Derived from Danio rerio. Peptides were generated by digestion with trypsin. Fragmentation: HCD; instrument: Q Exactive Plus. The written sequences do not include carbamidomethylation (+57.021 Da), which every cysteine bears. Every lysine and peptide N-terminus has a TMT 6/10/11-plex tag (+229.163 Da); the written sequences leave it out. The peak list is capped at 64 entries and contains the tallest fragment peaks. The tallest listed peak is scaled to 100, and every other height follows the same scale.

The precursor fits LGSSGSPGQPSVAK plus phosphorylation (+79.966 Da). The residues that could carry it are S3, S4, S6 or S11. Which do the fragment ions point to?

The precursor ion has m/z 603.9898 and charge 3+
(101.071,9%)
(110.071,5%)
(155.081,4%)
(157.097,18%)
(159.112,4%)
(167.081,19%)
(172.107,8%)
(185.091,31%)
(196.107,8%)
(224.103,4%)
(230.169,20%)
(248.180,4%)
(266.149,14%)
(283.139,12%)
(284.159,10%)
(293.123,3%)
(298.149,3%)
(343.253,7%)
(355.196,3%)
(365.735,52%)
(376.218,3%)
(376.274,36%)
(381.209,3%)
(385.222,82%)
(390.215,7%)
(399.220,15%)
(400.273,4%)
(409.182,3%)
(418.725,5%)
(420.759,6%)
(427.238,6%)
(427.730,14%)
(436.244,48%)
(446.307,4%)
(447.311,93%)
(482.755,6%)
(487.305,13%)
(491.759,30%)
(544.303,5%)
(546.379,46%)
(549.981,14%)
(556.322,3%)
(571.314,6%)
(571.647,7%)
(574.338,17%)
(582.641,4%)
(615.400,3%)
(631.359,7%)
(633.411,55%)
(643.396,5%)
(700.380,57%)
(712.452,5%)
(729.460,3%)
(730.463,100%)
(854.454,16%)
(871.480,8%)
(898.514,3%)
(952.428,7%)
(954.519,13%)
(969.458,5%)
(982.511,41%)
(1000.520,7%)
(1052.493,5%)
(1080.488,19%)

Site = S6; peptide = LGSSGS[+79.9663]PGQPSVAK. The ion evidence from b4 at 574.338 and b5 at 631.359 matches a modified S6 and not a modification on S4. With the modification on S6 there is a fit to b3 at 487.305, b4 at 574.338 and b5 at 631.359; with it on S3 there is not. The fragment evidence, y5++ at 365.735, y4 at 633.411 and y5 at 730.463, agrees with S6 but not with S11.

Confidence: confident, 99%
Ions assigned: immonium Q = 101.071 | internal PG = 155.081 | internal PS-CO = 157.097 | internal PS-H2O = 167.081 | internal PS = 185.091 | cleaved tag = 230.169 | internal PSV-H2O = 266.149 | internal PGQ = 283.139 | internal PSV = 284.159 | b1 = 343.253 | internal PSVA = 355.196 | y5++ = 365.735 | y1 = 376.274 | b2 = 400.273 | y6-H2O++ = 420.759 | y2 = 447.311 | b3 = 487.305 | y3 = 546.379 | b4-H2O = 556.322 | b4 = 574.338 | y4-H2O = 615.400 | b5 = 631.359 | y4 = 633.411 | b6-H3PO4 = 700.380 | y5-H2O = 712.452 | y5 = 730.463 | b8-H3PO4 = 854.454 | y7-NH3 = 898.514 | b8 = 952.428 | b9-H3PO4 = 982.511 | a9 = 1052.493 | b9 = 1080.488